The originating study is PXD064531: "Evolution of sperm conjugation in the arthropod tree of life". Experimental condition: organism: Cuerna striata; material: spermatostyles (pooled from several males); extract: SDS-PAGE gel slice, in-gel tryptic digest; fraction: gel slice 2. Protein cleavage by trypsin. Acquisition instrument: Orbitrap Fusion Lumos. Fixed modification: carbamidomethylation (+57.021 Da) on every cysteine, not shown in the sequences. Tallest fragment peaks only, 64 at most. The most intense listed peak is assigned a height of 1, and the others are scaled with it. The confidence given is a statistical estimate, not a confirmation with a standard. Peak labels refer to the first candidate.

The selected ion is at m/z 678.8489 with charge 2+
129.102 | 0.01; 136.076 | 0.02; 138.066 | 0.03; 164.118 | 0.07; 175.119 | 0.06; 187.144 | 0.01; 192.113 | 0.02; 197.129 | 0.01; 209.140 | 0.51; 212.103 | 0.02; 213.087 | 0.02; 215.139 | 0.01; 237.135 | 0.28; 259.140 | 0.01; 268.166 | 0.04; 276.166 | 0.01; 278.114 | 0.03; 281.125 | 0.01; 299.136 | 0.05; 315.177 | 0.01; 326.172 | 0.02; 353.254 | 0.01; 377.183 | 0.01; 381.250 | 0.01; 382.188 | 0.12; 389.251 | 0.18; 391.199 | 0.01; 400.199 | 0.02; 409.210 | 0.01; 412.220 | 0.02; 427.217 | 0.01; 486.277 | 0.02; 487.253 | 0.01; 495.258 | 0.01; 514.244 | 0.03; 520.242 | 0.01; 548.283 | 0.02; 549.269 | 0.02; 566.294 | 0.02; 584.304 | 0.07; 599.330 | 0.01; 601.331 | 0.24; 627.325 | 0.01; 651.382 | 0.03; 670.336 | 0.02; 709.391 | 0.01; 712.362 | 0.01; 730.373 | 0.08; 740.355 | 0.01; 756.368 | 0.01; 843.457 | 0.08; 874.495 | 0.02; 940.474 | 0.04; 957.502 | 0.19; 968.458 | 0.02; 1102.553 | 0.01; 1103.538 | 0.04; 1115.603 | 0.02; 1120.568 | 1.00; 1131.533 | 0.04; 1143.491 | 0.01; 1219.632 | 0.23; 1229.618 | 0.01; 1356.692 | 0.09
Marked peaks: 136.076 = imm Y | 175.119 = y1 | 187.144 = internal-LT-CO | 197.129 = internal-LT-H2O | 209.140 = a2 | 213.087 = internal-PD | 215.139 = internal-LT | 237.135 = b2 | 259.140 = y2-NH3 | 276.166 = y2 | 278.114 = internal-YN | 326.172 = internal-PDL | 377.183 = internal-VYN | 382.188 = b3-H2O | 389.251 = y3 | 391.199 = internal-YNI | 400.199 = b3 | 427.217 = b7++ | 487.253 = y4-NH3 | 514.244 = b4 | 520.242 = internal-YNIE | 584.304 = y5-NH3 | 599.330 = a5 | 601.331 = y5 | 627.325 = b5 | 670.336 = parent-NH3++ | 712.362 = y6-H2O | 730.373 = y6 | 756.368 = b6 | 843.457 = y7 | 940.474 = y8-NH3 | 957.502 = y8 | 1102.553 = y9-H2O | 1103.538 = y9-NH3 | 1120.568 = y9 | 1219.632 = y10 | 1356.692 = parent
Best candidate: HVYNIEPDLTR [0.99]
Calculated monoisotopic mass: 1355.6834 Da
Mass error: -0.1 ppm
Protein: Peptidase M20 dimerisation domain-containing protein (g.19009, A0A1B6G8F7)
Location: 263-273
Measured neutral mass: 1355.683 Da